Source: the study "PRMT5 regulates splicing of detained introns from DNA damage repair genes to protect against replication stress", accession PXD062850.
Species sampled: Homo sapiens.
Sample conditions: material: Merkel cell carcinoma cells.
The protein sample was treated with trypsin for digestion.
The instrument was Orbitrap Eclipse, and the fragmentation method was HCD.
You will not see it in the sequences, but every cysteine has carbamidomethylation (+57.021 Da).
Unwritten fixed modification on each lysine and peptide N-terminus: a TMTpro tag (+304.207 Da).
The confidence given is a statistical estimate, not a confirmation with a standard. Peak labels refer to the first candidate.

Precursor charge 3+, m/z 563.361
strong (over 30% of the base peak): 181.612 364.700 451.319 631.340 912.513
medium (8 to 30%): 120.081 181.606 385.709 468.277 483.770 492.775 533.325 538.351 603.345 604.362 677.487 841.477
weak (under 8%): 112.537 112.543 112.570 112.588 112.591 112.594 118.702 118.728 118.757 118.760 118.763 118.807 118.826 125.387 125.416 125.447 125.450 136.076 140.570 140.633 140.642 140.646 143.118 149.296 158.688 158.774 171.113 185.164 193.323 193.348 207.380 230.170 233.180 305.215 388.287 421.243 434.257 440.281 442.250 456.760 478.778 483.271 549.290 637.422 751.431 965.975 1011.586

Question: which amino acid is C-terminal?
Lysine (K)

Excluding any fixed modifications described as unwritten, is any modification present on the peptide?
No reportable modification.

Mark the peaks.
  136.076 Y immonium
  305.215 whole tag
  440.281 a1
  451.319 y1
  468.277 b1
  603.345 a2
  631.340 b2
  677.487 y3
  841.477 b4
  912.513 b5
  1011.586 b6

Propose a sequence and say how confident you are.
YYPIAVLLK
Assignment confidence: secure, 99%
Next best: -

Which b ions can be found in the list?
b1, b2, b4, b5 and b6.

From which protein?
Advillin (AVIL, O75366), residues 758 to 766.